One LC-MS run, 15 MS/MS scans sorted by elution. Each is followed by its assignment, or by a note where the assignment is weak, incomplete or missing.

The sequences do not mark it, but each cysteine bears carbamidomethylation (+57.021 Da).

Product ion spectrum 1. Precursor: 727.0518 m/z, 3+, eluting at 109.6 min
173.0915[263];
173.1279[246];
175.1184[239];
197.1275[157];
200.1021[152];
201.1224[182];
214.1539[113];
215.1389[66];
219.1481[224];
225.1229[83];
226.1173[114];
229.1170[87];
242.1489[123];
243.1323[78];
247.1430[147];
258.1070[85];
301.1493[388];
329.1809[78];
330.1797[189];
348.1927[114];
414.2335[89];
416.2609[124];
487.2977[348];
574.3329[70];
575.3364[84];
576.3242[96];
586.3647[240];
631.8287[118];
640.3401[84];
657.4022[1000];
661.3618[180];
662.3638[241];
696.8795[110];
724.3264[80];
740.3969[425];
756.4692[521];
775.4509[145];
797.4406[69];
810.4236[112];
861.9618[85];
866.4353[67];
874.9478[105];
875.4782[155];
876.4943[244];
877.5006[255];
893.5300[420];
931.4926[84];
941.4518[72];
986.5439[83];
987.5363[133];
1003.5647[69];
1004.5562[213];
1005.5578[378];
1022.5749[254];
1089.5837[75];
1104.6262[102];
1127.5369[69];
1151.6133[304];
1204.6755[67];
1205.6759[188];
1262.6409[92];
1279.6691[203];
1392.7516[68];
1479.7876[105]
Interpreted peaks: 175.1184 -> y1; 416.2609 -> y3; 487.2977 -> y4; 586.3647 -> y5; 657.4022 -> y6; 756.4692 -> y7; 893.5300 -> y8; 1022.5749 -> y9; 1151.6133 -> y10; 1279.6691 -> y11; 640.3401 -> y11^2+; 1392.7516 -> y12; 696.8795 -> y12^2+; 1479.7876 -> y13; 740.3969 -> y13^2+; 173.0915 -> b2; 301.1493 -> b3; 414.2335 -> b4; 876.4943 -> y8-17; 1004.5562 -> y9-18; 1262.6409 -> y11-17; 631.8287 -> y11-17^2+; 810.4236 -> y14-17^2+; 874.9478 -> y15-17^2+; 931.4926 -> y16-17^2+; 173.1279 -> internal SL-28; 200.1021 -> internal AQ; 201.1224 -> internal SL; 214.1539 -> internal QL-28; 215.1389 -> internal LE-28; 225.1229 -> internal LE-18; 242.1489 -> internal QL; 243.1323 -> internal LE; 258.1070 -> internal QE; 329.1809 -> internal SLQ; 877.5006 -> y8-17 isotope
First choice: TAQLER[+0.9840]SLQEEHVAVAQLR
Probability correct: 0.95
Next best: none close
Observed mass: 2178.134 Da

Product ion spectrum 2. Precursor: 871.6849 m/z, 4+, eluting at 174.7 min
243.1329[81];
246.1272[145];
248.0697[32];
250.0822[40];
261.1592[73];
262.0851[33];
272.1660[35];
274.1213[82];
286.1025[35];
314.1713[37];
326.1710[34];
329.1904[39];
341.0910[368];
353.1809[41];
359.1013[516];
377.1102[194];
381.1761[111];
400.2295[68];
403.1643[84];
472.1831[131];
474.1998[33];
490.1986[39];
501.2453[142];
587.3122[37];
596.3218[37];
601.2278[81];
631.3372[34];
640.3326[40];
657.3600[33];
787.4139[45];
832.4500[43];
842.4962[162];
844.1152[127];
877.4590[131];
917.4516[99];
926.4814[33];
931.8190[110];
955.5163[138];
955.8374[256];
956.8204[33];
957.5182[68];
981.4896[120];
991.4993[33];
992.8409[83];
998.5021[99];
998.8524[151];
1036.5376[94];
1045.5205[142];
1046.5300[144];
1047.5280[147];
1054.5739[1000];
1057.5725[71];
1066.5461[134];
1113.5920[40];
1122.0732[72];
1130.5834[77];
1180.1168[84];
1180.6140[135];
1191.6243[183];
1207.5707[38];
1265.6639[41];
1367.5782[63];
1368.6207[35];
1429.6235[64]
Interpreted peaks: 400.2295 -> y3; 842.4962 -> y7; 957.5182 -> y8; 1054.5739 -> y9; 1191.6243 -> y10; 596.3218 -> y10^2+; 917.4516 -> y16^2+; 981.4896 -> y17^2+; 1066.5461 -> y19^2+; 1130.5834 -> y20^2+; 1180.1168 -> y21^2+; 877.4590 -> y24^3+; 931.8190 -> y25^3+; 998.5021 -> y27^3+; 377.1102 -> b3; 490.1986 -> b4; 587.3122 -> y10-18^2+; 1122.0732 -> y20-17^2+; 359.1013 -> b3-18; 472.1831 -> b4-18; 601.2278 -> b5-18; 243.1329 -> internal LE; 246.1272 -> internal CL-28; 248.0697 -> internal SC; 274.1213 -> internal CL; 314.1713 -> internal LEA; 403.1643 -> internal CLE; 474.1998 -> internal CLEA; 1180.6140 -> y21^2+ isotope
First choice: ESCLEAYTGIVQGLKGDQENVHPDVMLVQPR via the M+1 peak
Probability correct: 0.90
Next best: none close
Observed mass: 3482.710 Da (M+1 peak)

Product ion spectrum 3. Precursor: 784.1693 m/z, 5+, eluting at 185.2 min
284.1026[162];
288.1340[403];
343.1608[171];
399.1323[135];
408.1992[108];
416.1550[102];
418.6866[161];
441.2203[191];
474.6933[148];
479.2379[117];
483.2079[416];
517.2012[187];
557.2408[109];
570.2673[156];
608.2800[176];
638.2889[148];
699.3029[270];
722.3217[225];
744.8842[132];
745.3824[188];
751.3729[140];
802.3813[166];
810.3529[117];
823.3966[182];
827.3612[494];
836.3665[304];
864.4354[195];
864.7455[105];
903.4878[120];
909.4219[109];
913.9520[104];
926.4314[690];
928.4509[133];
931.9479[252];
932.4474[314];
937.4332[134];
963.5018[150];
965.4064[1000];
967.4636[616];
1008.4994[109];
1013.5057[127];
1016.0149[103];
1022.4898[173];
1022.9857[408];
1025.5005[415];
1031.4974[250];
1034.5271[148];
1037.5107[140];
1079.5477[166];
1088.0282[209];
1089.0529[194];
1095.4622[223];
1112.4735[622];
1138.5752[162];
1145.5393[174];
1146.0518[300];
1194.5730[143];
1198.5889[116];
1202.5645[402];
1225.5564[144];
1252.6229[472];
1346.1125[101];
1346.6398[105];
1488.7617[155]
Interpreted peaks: 441.2203 -> y3; 570.2673 -> y4; 699.3029 -> y5; 827.3612 -> y6; 926.4314 -> y7; 1025.5005 -> y8; 1138.5752 -> y9; 1252.6229 -> y10; 1488.7617 -> y12; 744.8842 -> y12^2+; 802.3813 -> y13^2+; 931.9479 -> y15^2+; 967.4636 -> y16^2+; 1031.4974 -> y17^2+; 1088.0282 -> y18^2+; 1145.5393 -> y19^2+; 1202.5645 -> y20^2+; 1346.1125 -> y22^2+; 408.1992 -> b4; 479.2379 -> b5; 608.2800 -> b6; 722.3217 -> b7; 836.3665 -> b8; 418.6866 -> b8^2+; 965.4064 -> b9; 483.2079 -> b9^2+; 1112.4735 -> b10; 1225.5564 -> b11; 810.3529 -> y6-17; 909.4219 -> y7-17; 1022.4898 -> y17-18^2+; 1022.9857 -> y17-17^2+; 474.6933 -> b9-17^2+; 1095.4622 -> b10-17; 288.1340 -> internal TW; 343.1608 -> internal NDI; 416.1550 -> internal WND; 517.2012 -> internal TWND; 745.3824 -> y12^2+ isotope; 932.4474 -> y15^2+ isotope
First choice: AQAHAENNEFITWNDIQACVDHVNLVVQEEHER via the M+1 peak
Probability correct: 0.90
Next best: none close
Observed mass: 3915.810 Da (M+1 peak)

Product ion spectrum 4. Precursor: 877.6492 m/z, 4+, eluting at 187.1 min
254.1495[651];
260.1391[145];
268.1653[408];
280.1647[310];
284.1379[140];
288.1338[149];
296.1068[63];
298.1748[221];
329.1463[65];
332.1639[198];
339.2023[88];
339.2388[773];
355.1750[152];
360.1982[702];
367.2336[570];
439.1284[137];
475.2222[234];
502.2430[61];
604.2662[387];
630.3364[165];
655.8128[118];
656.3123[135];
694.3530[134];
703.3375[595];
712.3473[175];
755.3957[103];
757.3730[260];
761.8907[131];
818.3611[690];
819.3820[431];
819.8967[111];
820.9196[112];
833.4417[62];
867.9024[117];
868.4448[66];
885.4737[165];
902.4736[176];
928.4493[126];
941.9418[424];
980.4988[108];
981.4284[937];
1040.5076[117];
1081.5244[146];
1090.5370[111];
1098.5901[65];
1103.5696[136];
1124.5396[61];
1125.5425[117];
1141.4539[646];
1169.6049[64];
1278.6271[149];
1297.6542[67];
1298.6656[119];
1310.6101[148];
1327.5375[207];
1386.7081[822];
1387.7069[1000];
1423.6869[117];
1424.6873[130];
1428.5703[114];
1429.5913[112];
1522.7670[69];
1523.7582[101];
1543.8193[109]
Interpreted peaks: 360.1982 -> y3; 475.2222 -> y4; 604.2662 -> y5; 703.3375 -> y6; 818.3611 -> y7; 981.4284 -> y8; 1141.4539 -> y9; 1327.5375 -> y10; 1428.5703 -> y11; 332.1639 -> b3; 1124.5396 -> b9; 1310.6101 -> b10; 655.8128 -> b10^2+; 1423.6869 -> b11; 712.3473 -> b11^2+; 1522.7670 -> b12; 761.8907 -> b12^2+; 819.3820 -> b13^2+; 941.9418 -> b15^2+; 1090.5370 -> b18^2+; 867.9024 -> b14-17^2+; 1081.5244 -> b18-18^2+; 260.1391 -> internal TW-28; 280.1647 -> internal PVT-18; 288.1338 -> internal TW; 298.1748 -> internal PVT; 329.1463 -> internal VDN; 439.1284 -> internal CYD; 656.3123 -> b10^2+ isotope; 1125.5425 -> b9 isotope; 1424.6873 -> b11 isotope; 1523.7582 -> b12 isotope
First choice: SMLLNYQHHWIVDNMPVTWCYDVEDGQR via the M+1 peak
Probability correct: 0.90
Next best: none close
Observed mass: 3506.568 Da (M+1 peak)

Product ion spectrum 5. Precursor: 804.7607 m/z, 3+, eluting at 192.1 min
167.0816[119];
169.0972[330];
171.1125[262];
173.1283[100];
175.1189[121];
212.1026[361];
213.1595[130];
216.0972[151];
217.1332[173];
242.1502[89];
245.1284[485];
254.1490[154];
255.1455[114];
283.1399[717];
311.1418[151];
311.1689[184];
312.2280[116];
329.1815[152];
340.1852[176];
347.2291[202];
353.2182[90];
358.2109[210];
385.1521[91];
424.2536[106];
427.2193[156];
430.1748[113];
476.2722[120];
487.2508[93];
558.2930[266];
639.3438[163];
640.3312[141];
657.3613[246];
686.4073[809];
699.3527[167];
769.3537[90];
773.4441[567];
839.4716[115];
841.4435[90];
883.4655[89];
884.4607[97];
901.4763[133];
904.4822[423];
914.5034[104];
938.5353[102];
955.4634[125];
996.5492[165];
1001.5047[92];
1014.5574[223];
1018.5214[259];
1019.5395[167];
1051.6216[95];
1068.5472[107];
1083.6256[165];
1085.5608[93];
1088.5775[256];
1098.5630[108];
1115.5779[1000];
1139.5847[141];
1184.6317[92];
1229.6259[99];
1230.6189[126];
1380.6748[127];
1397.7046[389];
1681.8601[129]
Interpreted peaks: 347.2291 -> y3; 476.2722 -> y4; 686.4073 -> y6; 773.4441 -> y7; 904.4822 -> y8; 1018.5214 -> y9; 1115.5779 -> y10; 558.2930 -> y10^2+; 1229.6259 -> y11; 1397.7046 -> y13; 699.3527 -> y13^2+; 1085.5608 -> y20^2+; 171.1125 -> b2; 242.1502 -> b3; 329.1815 -> b4; 657.3613 -> b7; 901.4763 -> b9; 1014.5574 -> b10; 1001.5047 -> y9-17; 1098.5630 -> y10-17; 1380.6748 -> y13-17; 311.1689 -> b4-18; 424.2536 -> b5-18; 639.3438 -> b7-18; 640.3312 -> b7-17; 883.4655 -> b9-18; 884.4607 -> b9-17; 996.5492 -> b10-18; 169.0972 -> internal PA; 212.1026 -> internal NP; 216.0972 -> internal NT; 217.1332 -> internal PF-28; 245.1284 -> internal PF; 283.1399 -> internal PAN; 340.1852 -> internal PLE; 358.2109 -> internal PFI; 427.2193 -> internal SPLE; 430.1748 -> internal PNMS; 1230.6189 -> y11 isotope
First choice: AVASLNTPFIPANPNMSPLESIK via the M+1 peak
Probability correct: 0.90
Next best: none close
Observed mass: 2411.260 Da (M+1 peak)

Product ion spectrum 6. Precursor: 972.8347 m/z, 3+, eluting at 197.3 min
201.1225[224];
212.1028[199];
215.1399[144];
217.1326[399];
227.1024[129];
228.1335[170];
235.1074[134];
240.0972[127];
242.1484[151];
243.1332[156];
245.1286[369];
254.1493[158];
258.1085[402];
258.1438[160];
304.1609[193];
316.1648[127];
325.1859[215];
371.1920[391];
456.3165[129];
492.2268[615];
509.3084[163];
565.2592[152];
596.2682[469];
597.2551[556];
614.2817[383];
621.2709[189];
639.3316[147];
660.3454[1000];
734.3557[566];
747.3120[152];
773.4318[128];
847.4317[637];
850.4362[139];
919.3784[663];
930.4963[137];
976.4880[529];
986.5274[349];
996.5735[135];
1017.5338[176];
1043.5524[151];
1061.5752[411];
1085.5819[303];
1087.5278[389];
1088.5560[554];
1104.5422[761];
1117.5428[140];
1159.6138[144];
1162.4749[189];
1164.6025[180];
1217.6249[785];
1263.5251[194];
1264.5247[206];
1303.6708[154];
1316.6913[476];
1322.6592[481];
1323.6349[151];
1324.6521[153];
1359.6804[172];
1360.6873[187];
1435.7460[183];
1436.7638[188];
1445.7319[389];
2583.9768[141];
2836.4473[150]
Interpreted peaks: 492.2268 -> y4; 621.2709 -> y5; 734.3557 -> y6; 847.4317 -> y7; 976.4880 -> y8; 1104.5422 -> y9; 1217.6249 -> y10; 1316.6913 -> y11; 258.1085 -> b2; 371.1920 -> b3; 614.2817 -> b5; 258.1438 -> y2-18; 240.0972 -> b2-18; 596.2682 -> b5-18; 597.2551 -> b5-17; 215.1399 -> internal EL-28; 227.1024 -> internal EP; 228.1335 -> internal LN; 235.1074 -> internal SF; 242.1484 -> internal LQ; 243.1332 -> internal EL
First choice: QELNEPPKQSTSFLVLQEILESEEK via the M+1 peak
Probability correct: 0.75
Next best: QELNEPPKQ[+0.9840]STSFLVLQEILESEEK, 0.15
Observed mass: 2915.482 Da (M+1 peak)

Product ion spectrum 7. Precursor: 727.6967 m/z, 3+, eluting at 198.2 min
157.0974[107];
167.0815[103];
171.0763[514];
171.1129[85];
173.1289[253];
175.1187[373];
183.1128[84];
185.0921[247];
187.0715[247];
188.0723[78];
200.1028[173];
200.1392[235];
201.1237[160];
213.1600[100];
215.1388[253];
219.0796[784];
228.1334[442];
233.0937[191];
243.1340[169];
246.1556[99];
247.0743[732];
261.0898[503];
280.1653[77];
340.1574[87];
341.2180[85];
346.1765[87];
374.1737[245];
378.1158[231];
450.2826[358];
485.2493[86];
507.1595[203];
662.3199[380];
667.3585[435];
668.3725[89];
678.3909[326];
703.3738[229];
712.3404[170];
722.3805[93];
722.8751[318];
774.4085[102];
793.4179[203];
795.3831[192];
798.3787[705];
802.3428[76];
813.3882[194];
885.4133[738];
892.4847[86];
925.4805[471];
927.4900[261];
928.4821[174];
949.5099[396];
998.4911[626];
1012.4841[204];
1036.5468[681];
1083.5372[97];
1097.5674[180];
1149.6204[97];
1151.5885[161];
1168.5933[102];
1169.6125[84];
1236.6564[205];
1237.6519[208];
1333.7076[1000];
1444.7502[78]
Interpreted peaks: 175.1187 -> y1; 450.2826 -> y3; 678.3909 -> y5; 793.4179 -> y6; 892.4847 -> y7; 949.5099 -> y8; 1036.5468 -> y9; 1149.6204 -> y10; 1236.6564 -> y11; 1333.7076 -> y12; 667.3585 -> y12^2+; 247.0743 -> b2; 378.1158 -> b3; 507.1595 -> b4; 1444.7502 -> y13-17; 722.3805 -> y13-18^2+; 722.8751 -> y13-17^2+; 219.0796 -> a2; 341.2180 -> internal LVQ; 374.1737 -> internal MEL; 1237.6519 -> y11 isotope
First choice: DMMELVQPSISGVDLDKFR via the M+1 peak
Probability correct: 0.90
Next best: none close
Observed mass: 2180.068 Da (M+1 peak)

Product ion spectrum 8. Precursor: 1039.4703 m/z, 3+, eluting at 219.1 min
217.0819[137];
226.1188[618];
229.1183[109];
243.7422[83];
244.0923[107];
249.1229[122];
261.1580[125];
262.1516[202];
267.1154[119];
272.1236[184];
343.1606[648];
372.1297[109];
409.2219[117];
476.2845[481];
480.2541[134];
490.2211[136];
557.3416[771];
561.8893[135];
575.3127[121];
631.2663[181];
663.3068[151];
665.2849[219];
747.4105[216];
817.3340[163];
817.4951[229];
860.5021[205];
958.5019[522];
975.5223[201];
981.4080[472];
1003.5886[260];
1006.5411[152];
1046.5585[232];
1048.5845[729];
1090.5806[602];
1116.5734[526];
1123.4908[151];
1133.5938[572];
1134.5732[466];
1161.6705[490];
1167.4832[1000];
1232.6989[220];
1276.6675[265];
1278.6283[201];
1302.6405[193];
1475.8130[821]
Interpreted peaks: 262.1516 -> y2; 476.2845 -> y4; 747.4105 -> y6; 860.5021 -> y7; 975.5223 -> y8; 1046.5585 -> y9; 1133.5938 -> y10; 665.2849 -> b7; 981.4080 -> b10; 1167.4832 -> b11; 958.5019 -> y8-17; 1116.5734 -> y10-17; 1302.6405 -> y11-17; 343.1606 -> internal DLN
First choice: ANHGPGMAMNWPQFEEWSADLNR[+0.9840]TLSR
Probability correct: 0.90
Next best: none close
Observed mass: 3115.389 Da

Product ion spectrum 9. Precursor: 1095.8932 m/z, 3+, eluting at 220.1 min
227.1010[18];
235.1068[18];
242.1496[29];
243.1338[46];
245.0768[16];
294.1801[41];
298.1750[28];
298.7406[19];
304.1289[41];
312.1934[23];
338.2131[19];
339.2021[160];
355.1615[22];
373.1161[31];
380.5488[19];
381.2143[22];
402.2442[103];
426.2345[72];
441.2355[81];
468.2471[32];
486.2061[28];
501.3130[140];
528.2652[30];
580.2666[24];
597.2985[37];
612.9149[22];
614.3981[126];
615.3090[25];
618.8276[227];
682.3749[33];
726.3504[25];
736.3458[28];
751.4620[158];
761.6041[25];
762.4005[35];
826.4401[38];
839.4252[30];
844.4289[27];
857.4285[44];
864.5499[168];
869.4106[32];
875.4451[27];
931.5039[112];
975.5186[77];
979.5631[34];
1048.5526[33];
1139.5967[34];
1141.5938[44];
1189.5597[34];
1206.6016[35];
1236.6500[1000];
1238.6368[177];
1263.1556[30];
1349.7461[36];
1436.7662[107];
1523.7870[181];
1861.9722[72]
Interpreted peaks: 402.2442 -> y3; 501.3130 -> y4; 614.3981 -> y5; 751.4620 -> y6; 864.5499 -> y7; 979.5631 -> y8; 1139.5967 -> y9; 1236.6500 -> y10; 618.8276 -> y10^2+; 1349.7461 -> y11; 1436.7662 -> y12; 1523.7870 -> y13; 762.4005 -> y13^2+; 826.4401 -> y14^2+; 1861.9722 -> y16; 931.5039 -> y16^2+; 1048.5526 -> y18^2+; 1141.5938 -> y20^2+; 235.1068 -> b2; 875.4451 -> b8; 1189.5597 -> b11; 304.1289 -> b3-18; 615.3090 -> b6-18; 857.4285 -> b8-18; 242.1496 -> internal LQ; 243.1338 -> internal LE; 294.1801 -> internal PTL-18; 298.1750 -> internal SPL; 312.1934 -> internal PTL; 339.2021 -> internal PLQ; 373.1161 -> internal PCD; 426.2345 -> internal SPLQ; 441.2355 -> internal PTLE; 682.3749 -> internal PTLELQ; 736.3458 -> internal PCDIHL
First choice: FSSPTLELQGEFSPLQSSLPCDIHLVNLR via the M+1 peak
Probability correct: 0.90
Next best: none close
Observed mass: 3284.658 Da (M+1 peak)

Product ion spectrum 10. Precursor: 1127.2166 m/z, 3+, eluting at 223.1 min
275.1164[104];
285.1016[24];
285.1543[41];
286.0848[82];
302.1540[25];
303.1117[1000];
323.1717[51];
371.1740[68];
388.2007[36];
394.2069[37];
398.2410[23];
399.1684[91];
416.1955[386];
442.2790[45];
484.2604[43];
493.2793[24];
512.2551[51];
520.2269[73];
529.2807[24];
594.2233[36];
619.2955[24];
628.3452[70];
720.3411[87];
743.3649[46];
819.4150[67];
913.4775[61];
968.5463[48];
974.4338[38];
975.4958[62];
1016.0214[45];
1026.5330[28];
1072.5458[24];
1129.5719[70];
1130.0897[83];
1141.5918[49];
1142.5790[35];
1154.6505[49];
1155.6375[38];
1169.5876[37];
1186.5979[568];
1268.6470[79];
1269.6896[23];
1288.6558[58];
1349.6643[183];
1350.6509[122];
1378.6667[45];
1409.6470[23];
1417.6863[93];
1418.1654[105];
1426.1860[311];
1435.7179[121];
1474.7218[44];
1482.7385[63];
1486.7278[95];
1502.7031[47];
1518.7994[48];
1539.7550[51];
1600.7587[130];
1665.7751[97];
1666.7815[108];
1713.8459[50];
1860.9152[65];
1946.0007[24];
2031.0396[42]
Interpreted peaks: 520.2269 -> y4; 619.2955 -> y5; 720.3411 -> y6; 819.4150 -> y7; 975.4958 -> y9; 1186.5979 -> y11; 1349.6643 -> y12; 1486.7278 -> y13; 1600.7587 -> y14; 1713.8459 -> y15; 1860.9152 -> y16; 2031.0396 -> y18; 1016.0214 -> y18^2+; 1072.5458 -> y19^2+; 1129.5719 -> y20^2+; 1268.6470 -> y22^2+; 1426.1860 -> y25^2+; 1482.7385 -> y26^2+; 303.1117 -> b3; 416.1955 -> b4; 529.2807 -> b5; 1666.7815 -> b15; 1169.5876 -> y11-17; 1417.6863 -> y25-17^2+; 285.1016 -> b3-18; 286.0848 -> b3-17; 399.1684 -> b4-17; 512.2551 -> b5-17; 1502.7031 -> b14-17; 275.1164 -> a3; 388.2007 -> a4; 285.1543 -> internal NLG; 302.1540 -> internal GMI; 398.2410 -> internal NLGL; 594.2233 -> internal PSMYN[+0.9840]
First choice: NGMIIPSMYN[+0.9840]NLGLFINHYPNGVVTVNCAR
Probability correct: 0.90
Next best: NGMIIPSMYNN[+0.9840]LGLFINHYPNGVVTVNCAR, 0.10
Too few site-determining ions to place the modification firmly.
Observed mass: 3378.628 Da

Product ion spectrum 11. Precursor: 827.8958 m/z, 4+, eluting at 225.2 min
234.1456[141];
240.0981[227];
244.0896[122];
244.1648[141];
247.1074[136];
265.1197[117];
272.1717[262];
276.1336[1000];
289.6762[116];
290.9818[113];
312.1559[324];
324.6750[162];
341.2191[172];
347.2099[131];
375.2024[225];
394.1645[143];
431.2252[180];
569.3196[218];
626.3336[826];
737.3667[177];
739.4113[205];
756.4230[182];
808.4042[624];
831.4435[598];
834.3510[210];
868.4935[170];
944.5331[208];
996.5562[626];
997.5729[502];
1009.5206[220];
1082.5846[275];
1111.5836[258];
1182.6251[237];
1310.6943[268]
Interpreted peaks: 569.3196 -> y5; 626.3336 -> y6; 739.4113 -> y7; 996.5562 -> y10; 1111.5836 -> y11; 1182.6251 -> y12; 1310.6943 -> y13; 276.1336 -> b3; 375.2024 -> b4; 347.2099 -> a4
First choice: GFAVLEYETAEMAEEAQQQADGLSLGGSHLR via the M+1 peak
Probability correct: 0.85
Next best: something unlisted, 0.15
Observed mass: 3307.554 Da (M+1 peak)

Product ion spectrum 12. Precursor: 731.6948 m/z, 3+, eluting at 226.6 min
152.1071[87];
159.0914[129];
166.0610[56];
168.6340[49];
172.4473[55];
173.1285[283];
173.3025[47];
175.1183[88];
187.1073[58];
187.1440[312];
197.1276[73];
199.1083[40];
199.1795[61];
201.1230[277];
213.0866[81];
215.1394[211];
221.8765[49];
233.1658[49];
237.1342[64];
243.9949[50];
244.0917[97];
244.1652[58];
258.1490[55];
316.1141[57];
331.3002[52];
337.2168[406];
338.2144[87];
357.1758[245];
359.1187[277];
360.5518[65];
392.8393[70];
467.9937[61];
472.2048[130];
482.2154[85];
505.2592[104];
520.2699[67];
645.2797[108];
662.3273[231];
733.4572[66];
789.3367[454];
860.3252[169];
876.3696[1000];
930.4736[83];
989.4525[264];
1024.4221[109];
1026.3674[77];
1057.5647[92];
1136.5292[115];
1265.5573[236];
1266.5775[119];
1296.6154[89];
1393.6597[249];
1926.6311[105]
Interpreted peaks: 175.1183 -> y1; 482.2154 -> y3; 645.2797 -> y4; 789.3367 -> y6; 876.3696 -> y7; 989.4525 -> y8; 1136.5292 -> y9; 1265.5573 -> y10; 1393.6597 -> y11; 215.1394 -> b2; 197.1276 -> b2-18; 520.2699 -> b9-17^2+; 187.1440 -> a2; 173.1285 -> internal LS-28; 201.1230 -> internal LS; 244.0917 -> internal DQ; 357.1758 -> internal DQL; 359.1187 -> internal DDQ; 472.2048 -> internal DDQL
First choice: LTDDQLIKEFLSGSYCFR via the M+1 peak
Probability correct: 0.90
Next best: none close
Observed mass: 2192.063 Da (M+1 peak)

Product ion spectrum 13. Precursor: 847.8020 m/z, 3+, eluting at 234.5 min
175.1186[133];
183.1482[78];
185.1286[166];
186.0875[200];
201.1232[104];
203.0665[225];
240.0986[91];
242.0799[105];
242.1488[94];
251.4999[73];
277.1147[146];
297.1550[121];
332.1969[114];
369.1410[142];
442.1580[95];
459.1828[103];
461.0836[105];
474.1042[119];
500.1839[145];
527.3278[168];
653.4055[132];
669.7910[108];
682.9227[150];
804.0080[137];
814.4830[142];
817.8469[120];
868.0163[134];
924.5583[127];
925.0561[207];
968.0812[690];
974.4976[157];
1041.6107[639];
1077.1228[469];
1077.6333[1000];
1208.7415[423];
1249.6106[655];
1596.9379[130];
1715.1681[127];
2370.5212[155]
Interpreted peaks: 175.1186 -> y1; 527.3278 -> y5; 814.4830 -> y8; 1208.7415 -> y12; 682.9227 -> y13^2+; 868.0163 -> y16^2+; 924.5583 -> y17^2+; 968.0812 -> y18^2+; 1041.6107 -> y19^2+; 1077.1228 -> y20^2+; 203.0665 -> b2; 459.1828 -> b5; 242.0799 -> b3-18; 442.1580 -> b5-17; 185.1286 -> internal LA; 186.0875 -> internal GQ; 201.1232 -> internal SL; 242.1488 -> internal QL; 925.0561 -> y17^2+ isotope; 1077.6333 -> y20^2+ isotope
First choice: DSGQAFSLEQLRPLLASSLPLAAR via the M+1 peak
Probability correct: 0.90
Next best: none close
Observed mass: 2540.384 Da (M+1 peak)

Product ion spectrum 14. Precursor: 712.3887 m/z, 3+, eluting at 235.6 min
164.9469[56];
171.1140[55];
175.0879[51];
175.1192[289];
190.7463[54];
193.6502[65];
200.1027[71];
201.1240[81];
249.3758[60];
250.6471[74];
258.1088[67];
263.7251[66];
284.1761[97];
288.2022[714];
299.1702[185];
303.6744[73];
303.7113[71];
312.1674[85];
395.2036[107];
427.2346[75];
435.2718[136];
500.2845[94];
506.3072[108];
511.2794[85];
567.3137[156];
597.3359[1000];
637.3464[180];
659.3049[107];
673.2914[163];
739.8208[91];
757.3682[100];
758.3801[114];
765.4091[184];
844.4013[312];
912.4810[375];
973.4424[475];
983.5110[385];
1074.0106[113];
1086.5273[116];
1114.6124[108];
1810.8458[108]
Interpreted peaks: 175.1192 -> y1; 288.2022 -> y2; 435.2718 -> y3; 506.3072 -> y4; 637.3464 -> y5; 765.4091 -> y6; 912.4810 -> y7; 983.5110 -> y8; 567.3137 -> b11-18^2+; 299.1702 -> internal VAQ
First choice: QKLSPDAVAQLAFQMAFLR via the M+1 peak
Probability correct: 0.90
Next best: none close
Observed mass: 2134.144 Da (M+1 peak)

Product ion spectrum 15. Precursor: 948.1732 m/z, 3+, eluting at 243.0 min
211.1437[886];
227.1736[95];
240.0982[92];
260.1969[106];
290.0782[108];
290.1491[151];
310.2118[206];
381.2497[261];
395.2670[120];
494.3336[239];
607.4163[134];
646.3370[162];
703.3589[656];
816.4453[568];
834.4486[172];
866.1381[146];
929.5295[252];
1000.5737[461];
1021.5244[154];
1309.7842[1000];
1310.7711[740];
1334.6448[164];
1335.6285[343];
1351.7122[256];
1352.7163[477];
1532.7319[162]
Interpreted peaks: 260.1969 -> y2; 646.3370 -> y5; 703.3589 -> y6; 816.4453 -> y7; 929.5295 -> y8; 1000.5737 -> y9; 1309.7842 -> y12; 227.1736 -> b2; 1532.7319 -> b13; 211.1437 -> internal IP; 290.0782 -> internal CE; 310.2118 -> internal PLV; 381.2497 -> internal GIPL; 494.3336 -> internal PLVAI; 607.4163 -> internal PLVAII
First choice: LLNQLQYCEEAGIPLVAIIGEQELK via the M+1 peak
Probability correct: 0.85
Next best: something unlisted, 0.15
Observed mass: 2841.498 Da (M+1 peak)

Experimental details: Biological source: Homo sapiens. Colon mucosal biopsies from gastrointestinal healthy rheumatoid arthritis patients were analysed by label-free proteomics to look for inflammatory bowel disease-related changes. This submission holds only the 11 rheumatoid arthritis patients, each biopsy run in technical triplicate; ulcerative colitis and control samples were deposited separately. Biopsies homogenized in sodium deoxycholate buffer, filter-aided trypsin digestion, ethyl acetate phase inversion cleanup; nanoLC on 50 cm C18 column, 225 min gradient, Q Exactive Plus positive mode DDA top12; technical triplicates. Conditions of this sample: material: colon mucosa biopsy; clinical group: rheumatoid arthritis, gastrointestinal healthy; method: label-free LC-MS/MS, Q Exactive Plus, positive DDA. Protein digestion was performed with trypsin. Ions fragmented via HCD.